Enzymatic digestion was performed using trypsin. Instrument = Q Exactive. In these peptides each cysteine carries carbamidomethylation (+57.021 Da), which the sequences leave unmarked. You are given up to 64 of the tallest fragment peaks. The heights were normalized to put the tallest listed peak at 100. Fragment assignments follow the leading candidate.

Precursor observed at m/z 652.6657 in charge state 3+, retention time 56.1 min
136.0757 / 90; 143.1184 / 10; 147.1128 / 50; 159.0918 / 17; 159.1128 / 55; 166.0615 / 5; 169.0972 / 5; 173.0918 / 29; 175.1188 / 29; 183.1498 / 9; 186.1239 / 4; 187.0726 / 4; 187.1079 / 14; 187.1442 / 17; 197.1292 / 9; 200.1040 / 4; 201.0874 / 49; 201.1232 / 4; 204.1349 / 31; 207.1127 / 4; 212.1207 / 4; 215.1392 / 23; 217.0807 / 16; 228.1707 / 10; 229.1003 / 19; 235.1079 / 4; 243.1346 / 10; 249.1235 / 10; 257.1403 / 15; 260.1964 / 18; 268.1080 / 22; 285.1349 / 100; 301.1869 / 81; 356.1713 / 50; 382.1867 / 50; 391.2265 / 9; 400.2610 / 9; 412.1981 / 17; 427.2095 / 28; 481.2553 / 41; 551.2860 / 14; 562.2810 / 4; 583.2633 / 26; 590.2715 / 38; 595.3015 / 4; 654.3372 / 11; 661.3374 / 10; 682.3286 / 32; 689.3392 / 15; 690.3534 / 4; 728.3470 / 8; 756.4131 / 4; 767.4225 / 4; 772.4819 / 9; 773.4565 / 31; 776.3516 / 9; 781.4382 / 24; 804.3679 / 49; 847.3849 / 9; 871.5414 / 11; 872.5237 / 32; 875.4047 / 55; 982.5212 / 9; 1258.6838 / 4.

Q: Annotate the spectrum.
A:
- 147.1128: y1 +K
- 204.1349: y2 +G
- 301.1869: y3 +P
- 400.2610: y4 +V
- 781.4382: y7 +PFH
- 391.2265: y7 2+
- 982.5212: y9 +SN
- 285.1349: b2 +FH
- 356.1713: b3 +A
- 427.2095: b4 +A
- 590.2715: b5 +Y
- 689.3392: b6 +V
- 804.3679: b7 +D
- 875.4047: b8 +A
- 186.1239: y2-H2O
- 187.1079: y2-NH3
- 257.1403: a2
- 562.2810: a5
- 187.0726: internal-DA
- 197.1292: internal-VP
- 207.1127: internal-AY-CO
- 235.1079: internal-AY
- 382.1867: internal-PFH
- 481.2553: internal-PFHV
- 136.0757: Imm-Y

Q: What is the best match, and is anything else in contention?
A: FHAAYVDAVSNPFHVPGK
Assignment confidence: 99%
Next best: nothing close